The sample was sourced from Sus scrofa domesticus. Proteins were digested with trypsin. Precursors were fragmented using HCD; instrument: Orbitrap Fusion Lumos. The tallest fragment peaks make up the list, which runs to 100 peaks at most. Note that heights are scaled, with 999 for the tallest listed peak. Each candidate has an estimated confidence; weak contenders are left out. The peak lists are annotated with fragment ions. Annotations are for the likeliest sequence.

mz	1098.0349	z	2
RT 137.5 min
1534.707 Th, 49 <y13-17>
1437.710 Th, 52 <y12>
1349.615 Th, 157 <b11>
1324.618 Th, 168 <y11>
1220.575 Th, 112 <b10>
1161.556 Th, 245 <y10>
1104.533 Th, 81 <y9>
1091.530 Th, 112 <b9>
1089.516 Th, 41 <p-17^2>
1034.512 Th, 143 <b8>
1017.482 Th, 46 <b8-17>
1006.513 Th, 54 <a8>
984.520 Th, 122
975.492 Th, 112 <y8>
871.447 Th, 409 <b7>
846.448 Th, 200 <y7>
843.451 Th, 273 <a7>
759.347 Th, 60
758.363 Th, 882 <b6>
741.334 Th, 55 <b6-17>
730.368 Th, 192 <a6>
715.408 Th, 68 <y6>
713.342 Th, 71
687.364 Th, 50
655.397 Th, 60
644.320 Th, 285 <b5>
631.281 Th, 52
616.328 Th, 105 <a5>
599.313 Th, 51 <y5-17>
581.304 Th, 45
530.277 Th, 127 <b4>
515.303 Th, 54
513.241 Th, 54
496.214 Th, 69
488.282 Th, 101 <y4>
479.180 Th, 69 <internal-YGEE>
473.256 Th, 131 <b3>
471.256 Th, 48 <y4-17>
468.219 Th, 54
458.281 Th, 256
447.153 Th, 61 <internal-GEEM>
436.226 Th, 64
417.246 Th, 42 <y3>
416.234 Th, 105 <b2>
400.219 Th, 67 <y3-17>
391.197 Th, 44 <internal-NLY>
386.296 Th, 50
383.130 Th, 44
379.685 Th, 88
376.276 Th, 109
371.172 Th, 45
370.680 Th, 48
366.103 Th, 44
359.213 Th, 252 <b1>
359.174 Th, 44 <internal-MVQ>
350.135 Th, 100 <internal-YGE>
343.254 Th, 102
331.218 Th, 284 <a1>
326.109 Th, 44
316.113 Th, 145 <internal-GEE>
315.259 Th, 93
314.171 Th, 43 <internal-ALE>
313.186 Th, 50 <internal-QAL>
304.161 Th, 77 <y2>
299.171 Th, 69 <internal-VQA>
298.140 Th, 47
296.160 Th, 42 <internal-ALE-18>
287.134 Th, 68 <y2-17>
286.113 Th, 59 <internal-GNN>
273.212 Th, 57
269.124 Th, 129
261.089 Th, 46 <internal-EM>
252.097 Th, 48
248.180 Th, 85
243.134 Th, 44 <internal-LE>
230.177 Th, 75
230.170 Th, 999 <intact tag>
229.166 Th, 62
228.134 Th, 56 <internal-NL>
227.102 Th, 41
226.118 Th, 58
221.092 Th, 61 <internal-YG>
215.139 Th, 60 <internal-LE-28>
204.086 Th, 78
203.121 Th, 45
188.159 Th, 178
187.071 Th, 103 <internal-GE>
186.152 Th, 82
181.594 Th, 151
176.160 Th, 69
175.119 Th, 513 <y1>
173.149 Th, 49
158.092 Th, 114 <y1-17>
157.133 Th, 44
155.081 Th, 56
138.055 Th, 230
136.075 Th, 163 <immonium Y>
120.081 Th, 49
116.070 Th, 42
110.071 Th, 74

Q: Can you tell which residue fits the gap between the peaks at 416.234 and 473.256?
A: Observed difference: 57.022. Matching residue: glycine (G). Residue mass: 57.021.

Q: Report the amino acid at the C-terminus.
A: R, that is, arginine.

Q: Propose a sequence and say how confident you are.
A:
* [TMT6plex]-EGGGNNLYGEEMVQALER (0.99)